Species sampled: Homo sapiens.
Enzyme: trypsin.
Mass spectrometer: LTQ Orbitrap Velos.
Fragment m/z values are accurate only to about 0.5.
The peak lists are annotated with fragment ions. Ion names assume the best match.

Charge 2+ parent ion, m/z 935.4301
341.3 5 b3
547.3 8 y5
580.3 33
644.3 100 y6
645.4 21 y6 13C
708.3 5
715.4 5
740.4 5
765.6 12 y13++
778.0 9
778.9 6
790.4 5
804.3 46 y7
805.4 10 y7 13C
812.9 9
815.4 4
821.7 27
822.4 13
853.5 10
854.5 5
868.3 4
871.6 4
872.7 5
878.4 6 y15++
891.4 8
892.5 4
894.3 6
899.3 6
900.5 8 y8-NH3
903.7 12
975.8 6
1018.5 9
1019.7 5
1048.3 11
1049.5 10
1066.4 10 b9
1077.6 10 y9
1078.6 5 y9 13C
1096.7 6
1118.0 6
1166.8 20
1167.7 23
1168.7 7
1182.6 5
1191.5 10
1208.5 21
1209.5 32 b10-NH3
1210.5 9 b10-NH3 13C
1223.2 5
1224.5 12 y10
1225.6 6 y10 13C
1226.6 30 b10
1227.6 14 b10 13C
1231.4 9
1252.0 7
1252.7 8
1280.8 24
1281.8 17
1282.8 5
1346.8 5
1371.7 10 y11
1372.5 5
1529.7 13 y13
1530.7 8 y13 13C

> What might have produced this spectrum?
1) NLIGTFM(ox)C(cam)IC(cam)PPGM(ox)AR (0.99)

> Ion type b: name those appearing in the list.
b3, b9 and b10.

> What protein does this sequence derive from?
Fibrillin-2 (FBN2, P35556), residues 2314 to 2329.